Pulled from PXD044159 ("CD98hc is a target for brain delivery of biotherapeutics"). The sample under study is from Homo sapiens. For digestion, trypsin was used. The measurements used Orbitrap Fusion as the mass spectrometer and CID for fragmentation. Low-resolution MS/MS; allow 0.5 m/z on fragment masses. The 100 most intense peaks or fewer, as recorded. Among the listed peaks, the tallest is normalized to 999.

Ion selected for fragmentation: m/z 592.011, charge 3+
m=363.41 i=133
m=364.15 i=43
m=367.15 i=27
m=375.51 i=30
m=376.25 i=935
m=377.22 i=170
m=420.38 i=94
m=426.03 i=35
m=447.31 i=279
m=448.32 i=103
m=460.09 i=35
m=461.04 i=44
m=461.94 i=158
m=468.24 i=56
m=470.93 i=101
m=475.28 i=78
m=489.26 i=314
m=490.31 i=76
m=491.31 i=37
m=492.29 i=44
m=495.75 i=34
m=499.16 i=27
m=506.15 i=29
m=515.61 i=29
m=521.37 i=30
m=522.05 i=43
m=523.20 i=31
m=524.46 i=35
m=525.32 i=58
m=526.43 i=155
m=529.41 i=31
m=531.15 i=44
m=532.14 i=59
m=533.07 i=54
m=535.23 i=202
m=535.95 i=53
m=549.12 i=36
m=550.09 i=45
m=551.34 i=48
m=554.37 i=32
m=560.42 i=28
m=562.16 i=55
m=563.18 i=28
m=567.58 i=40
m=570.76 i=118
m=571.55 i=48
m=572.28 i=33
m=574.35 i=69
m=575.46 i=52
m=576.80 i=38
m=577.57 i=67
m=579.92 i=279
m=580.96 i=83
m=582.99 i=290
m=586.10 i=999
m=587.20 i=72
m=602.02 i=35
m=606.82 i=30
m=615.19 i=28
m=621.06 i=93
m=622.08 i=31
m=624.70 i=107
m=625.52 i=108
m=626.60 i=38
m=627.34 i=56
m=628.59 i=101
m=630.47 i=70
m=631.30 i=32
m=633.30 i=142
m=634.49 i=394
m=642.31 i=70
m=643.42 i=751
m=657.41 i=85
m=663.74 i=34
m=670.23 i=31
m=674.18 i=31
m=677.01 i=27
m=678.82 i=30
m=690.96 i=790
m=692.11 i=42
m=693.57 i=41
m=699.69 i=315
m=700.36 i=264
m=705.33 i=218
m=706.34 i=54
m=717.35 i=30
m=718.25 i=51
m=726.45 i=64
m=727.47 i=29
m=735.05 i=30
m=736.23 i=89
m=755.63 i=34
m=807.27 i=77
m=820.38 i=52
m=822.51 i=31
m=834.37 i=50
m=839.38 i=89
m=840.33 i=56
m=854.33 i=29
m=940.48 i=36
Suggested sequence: (tmt)-HPYVLTEDTLK(tmt)
Estimated probability: 98%
Not ruled out: nothing close
PTMs: a TMT 6/10/11-plex tag on the N-terminus and a TMT 6/10/11-plex tag on K11
Calculated mass: 1773.0078 Da
Share of listed intensity explained: 55%
Bonds covered: 7 of 10
Protein: Collagen alpha-3(VI) chain (COL6A3, P12111)
Protein positions: 1921-1931
Neutral mass: 1773.011 Da
Peak labels:
ion	m/z
y1 +K(tmt)	376.25
y2 +L	489.26
y4 +DT	705.33
y5 +E	834.37
b1 +(tmt)-H	367.15
b3 +PY	627.34
b5 +VL	839.38
b5^2+	420.38
b6 +T	940.48
b6^2+	470.93
b7^2+ +E	535.23
b9^2+ +DT	643.42
b10^2+ +L	699.69
b6-H2O^2+	461.94
b7-H2O^2+	526.43
b9-H2O^2+	634.49
b10-H2O^2+	690.96
precursor-H2O^3+	586.10
y1 M+1	377.22
y2 M+1	490.31
y4 M+1	706.34
b5 M+1	840.33